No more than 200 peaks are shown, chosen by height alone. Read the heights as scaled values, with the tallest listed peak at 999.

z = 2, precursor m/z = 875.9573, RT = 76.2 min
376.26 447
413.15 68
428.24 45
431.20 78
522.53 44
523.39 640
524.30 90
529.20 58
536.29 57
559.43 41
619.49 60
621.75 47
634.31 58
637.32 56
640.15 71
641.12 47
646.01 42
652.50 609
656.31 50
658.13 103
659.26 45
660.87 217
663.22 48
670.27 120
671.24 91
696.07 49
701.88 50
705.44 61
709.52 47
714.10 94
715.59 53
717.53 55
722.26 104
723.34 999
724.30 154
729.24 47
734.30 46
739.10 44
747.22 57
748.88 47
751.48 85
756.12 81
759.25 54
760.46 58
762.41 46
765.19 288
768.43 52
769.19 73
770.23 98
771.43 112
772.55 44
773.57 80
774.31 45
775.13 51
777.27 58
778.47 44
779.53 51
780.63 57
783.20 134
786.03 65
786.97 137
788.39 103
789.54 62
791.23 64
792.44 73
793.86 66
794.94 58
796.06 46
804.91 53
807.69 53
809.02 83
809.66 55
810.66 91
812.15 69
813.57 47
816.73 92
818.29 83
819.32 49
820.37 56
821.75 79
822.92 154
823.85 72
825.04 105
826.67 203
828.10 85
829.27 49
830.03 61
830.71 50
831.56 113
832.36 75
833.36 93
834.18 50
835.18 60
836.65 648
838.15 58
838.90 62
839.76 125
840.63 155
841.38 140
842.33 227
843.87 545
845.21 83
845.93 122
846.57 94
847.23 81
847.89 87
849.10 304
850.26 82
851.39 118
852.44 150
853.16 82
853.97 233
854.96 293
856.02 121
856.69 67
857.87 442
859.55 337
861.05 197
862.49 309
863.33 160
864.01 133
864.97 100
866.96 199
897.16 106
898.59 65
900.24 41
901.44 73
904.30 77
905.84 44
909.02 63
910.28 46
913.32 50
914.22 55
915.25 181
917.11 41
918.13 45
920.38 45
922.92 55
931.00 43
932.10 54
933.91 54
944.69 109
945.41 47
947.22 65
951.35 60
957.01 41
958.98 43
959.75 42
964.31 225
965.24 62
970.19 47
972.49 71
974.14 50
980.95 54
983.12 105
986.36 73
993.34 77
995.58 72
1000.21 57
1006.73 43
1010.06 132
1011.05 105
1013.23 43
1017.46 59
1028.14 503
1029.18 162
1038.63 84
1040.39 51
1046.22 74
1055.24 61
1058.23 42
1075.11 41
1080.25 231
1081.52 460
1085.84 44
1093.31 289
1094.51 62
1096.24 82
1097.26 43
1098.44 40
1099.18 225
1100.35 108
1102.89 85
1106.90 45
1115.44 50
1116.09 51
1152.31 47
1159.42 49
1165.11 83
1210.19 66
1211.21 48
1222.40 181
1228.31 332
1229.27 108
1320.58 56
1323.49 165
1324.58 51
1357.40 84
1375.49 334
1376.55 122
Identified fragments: {"376.26": "y1", "523.39": "y2", "524.30": "y2 M+1", "529.20": "b5", "640.15": "b6-H2O", "652.50": "y3", "658.13": "b6", "659.26": "b6 M+1", "723.34": "y4", "724.30": "y4 M+1", "769.19": "b7-H2O", "770.23": "b7-NH3", "836.65": "y5", "866.96": "p-H2O(2+)", "897.16": "b8-H2O", "915.25": "b8", "964.31": "y6", "965.24": "y6 M+1", "1028.14": "b9", "1029.18": "b9 M+1", "1093.31": "y7", "1094.51": "y7 M+1", "1222.40": "y8", "1228.31": "b11", "1229.27": "b11 M+1", "1323.49": "y9", "1324.58": "y9 M+1", "1357.40": "b12-H2O", "1375.49": "b12", "1376.55": "b12 M+1"}
Assignment: ADQLTEEQIAEFK(tmt)
ID confidence: confident
Elemental formula: C74[13C]4H124N17[15N]O27; Mass error: +0.7 ppm; Cleavages seen: 9 of 12; From protein: Calmodulin-1 (CALM1, P0DP23); Protein positions: 2-14; Taxon: Homo sapiens; Measured neutral mass: 1749.900 Da; Order taken from the database: A1-L4

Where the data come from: The sample originates from Homo sapiens. Sample conditions: run type: fraction series; material: hiPSC-derived pancreatic endocrine cells and adult pancreatic islets (mixed in TMT pool); extract: basic pH reversed-phase peptide fraction. For digestion, trypsin was used. The fragmentation method was CID, and the measurements were made on Orbitrap Fusion. The fragment scans are low resolution (about ±0.5 m/z).